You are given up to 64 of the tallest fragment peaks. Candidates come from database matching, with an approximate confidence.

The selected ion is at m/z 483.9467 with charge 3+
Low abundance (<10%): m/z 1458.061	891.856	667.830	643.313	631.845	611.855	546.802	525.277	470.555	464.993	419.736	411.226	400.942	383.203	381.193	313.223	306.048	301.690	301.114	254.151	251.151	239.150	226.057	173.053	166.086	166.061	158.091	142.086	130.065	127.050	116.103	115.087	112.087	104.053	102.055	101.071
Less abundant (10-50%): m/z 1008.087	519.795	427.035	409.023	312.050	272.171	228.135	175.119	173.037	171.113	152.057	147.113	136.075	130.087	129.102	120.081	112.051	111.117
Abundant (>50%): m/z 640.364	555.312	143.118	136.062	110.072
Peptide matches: {"GLGIASIVAHEARR": 0.90}
Modifications: none
From protein: Protein NO VEIN C-terminal domain-containing protein (CCNA_01081, A0A0H3C6F8)
Protein positions: 156-169
Organism: Caulobacter vibrioides
Marked peaks: 102.055 is E immonium, 110.072 is H immonium, 112.087 is R-NH3 immonium, 143.118 is a2, 158.091 is y1-NH3, 171.113 is b2, 175.119 is y1, 228.135 is b3, 411.226 is y7-NH3^2, 419.736 is y7^2, 519.795 is y9^2, 546.802 is y10-NH3^2, 555.312 is y10^2, 611.855 is y11^2, 631.845 is y12-NH3^2, 640.364 is y12^2

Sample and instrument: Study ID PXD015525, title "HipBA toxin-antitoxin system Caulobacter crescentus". Taxon: Caulobacter vibrioides NA1000. Cells lysed by pressure disruption, TCA/acetone protein precipitation, Lys-C/trypsin digestion, SCX fractionation, Fe-IMAC phosphopeptide enrichment; nano-LC C18 reversed phase, Q Exactive data-dependent MS/MS, positive mode. Recorded for this sample: strain: NA1000; material: cells; genotype: wild type; time: exponential phase; medium: PYE; extract: SCX fraction, IMAC phosphopeptide enrichment. The digest was prepared with trypsin. Instrument used: Q Exactive. Fragmentation used: HCD.